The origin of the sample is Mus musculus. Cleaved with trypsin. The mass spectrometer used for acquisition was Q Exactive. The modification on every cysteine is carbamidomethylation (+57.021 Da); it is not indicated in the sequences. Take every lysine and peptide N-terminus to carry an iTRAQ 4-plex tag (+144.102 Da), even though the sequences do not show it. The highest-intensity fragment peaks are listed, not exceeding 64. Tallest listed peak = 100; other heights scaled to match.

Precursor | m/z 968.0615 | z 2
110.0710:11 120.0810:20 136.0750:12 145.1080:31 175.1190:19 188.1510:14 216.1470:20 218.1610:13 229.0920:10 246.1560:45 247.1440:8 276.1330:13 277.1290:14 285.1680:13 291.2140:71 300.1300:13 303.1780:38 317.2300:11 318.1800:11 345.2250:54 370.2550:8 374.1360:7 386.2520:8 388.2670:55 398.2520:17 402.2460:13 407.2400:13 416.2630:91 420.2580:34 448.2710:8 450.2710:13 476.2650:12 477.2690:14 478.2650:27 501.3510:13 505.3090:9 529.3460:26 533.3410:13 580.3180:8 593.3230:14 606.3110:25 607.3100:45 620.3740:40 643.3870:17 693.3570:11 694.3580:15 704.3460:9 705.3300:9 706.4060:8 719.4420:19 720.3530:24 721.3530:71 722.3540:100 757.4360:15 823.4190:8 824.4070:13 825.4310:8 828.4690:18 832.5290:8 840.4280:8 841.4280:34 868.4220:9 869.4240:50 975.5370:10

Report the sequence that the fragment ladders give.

Precursor m/z = 968.0615, charge = 2+, neutral mass = 1934.108 Da.

In the y series, reading runs from the C-terminus and begins at water plus a proton (19.018):
y1 291.2140: +272.1962 = K(+144.10)
y2 420.2580: +129.0440 = E
y3 533.3410: +113.0830 = L/I
y4 620.3740: +87.0330 = S
y5 719.4420: +99.0680 = V
y6 832.5290: +113.0870 = L/I
The whole peptide (MH+) lies 1102.59 above the last y ion, matching unidentified residues

Stepping through the b ions from the N-terminus, beginning from a proton (1.007):
b1 216.1470: +215.1397 = A with the terminal +144.10
b2 303.1780: +87.0310 = S
b3 416.2630: +113.0850 = L/I
b4 529.3460: +113.0830 = L/I
b5 643.3870: +114.0410 = N
b6 757.4360: +114.0490 = N
b7 828.4690: +71.0330 = A
b8 975.5370: +147.0680 = F

Across the two ladders, b 975.5370 to the complement of y 832.5290: 128.06 = Q

The peptide in the match is ASLINNAFQLVSIEK, at 1934.108 Da by calculation. Note that the steps do not separate L from I.

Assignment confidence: 99%
Explained peaks: 120.08: immonium F | 145.11: whole tag | 188.15: a1 | 216.15: b1 | 285.17: b2-18 | 291.21: y1 | 300.13: internal NNA | 303.18: b2 | 388.27: a3 | 398.25: b3-18 | 402.25: y2-18 | 416.26: b3 | 420.26: y2 | 501.35: a4 | 529.35: b4 | 533.34: y3 | 620.37: y4 | 643.39: b5 | 719.44: y5 | 757.44: b6 | 828.47: b7 | 832.53: y6 | 975.54: b8